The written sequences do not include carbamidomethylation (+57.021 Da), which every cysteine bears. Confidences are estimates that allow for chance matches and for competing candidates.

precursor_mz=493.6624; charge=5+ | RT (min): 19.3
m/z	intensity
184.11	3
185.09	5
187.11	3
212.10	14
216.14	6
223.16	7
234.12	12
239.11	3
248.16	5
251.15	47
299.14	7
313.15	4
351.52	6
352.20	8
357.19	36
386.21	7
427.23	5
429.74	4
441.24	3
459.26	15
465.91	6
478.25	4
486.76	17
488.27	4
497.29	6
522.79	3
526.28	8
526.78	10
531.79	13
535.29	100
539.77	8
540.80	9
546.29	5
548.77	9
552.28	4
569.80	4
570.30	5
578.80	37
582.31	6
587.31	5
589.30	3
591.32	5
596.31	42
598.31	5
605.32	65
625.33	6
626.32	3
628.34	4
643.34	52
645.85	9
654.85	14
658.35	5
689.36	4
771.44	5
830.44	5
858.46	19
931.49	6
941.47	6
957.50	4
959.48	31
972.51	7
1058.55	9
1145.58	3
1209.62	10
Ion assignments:
* 184.11 = internal-PN-CO
* 185.09 = internal-SP
* 187.11 = internal-VS
* 212.10 = internal-PN
* 216.14 = internal-SK
* 223.16 = a2
* 239.11 = internal-HT
* 248.16 = y2
* 251.15 = b2
* 299.14 = internal-SPN
* 313.15 = internal-PNT
* 352.20 = b3
* 357.19 = y10(3+)
* 386.21 = y11(3+)
* 427.23 = internal-PNSK
* 429.74 = y8(2+)
* 441.24 = y4-H2O
* 459.26 = y4
* 465.91 = b13(3+)
* 478.25 = y9-NH3(2+)
* 486.76 = y9(2+)
* 488.27 = b9-H2O(2+)
* 526.28 = y10-H2O(2+)
* 526.78 = y10-NH3(2+)
* 531.79 = b10-H2O(2+)
* 535.29 = y10(2+)
* 540.80 = b10(2+)
* 546.29 = y5
* 552.28 = b5
* 569.80 = y11-H2O(2+)
* 570.30 = y11-H2O(2+)+i
* 578.80 = y11(2+)
* 596.31 = b11-H2O(2+)
* 605.32 = b11(2+)
* 625.33 = y6-H2O
* 628.34 = y12(2+)
* 643.34 = y6
* 645.85 = b12-H2O(2+)
* 654.85 = b12(2+)
* 689.36 = b13-H2O(2+)
* 771.44 = y7
* 972.51 = y9
* 1209.62 = b11
Candidate: IHTAEIRATSEVSPNSKPSPNTK, 99%
Chemical formula: C104H174N32O37; Calculated monoisotopic mass: 2463.2718 Da; Mass error: +1.6 ppm; Intensity explained: 80%; Bond coverage: 14 of 22; Source protein: Parathyroid hormone-related protein (PTHLH, P12272); Location: 67-89; Order taken from the database: I1-H2, A4-E5, I6-S10, P20-N21, T22-K23

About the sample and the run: In terms of species, the sample is from Homo sapiens. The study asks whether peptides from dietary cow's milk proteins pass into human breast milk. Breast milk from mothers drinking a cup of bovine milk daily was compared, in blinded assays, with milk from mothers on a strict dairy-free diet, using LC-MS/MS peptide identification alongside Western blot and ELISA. Sample details: material: breast milk. Fragmentation: HCD.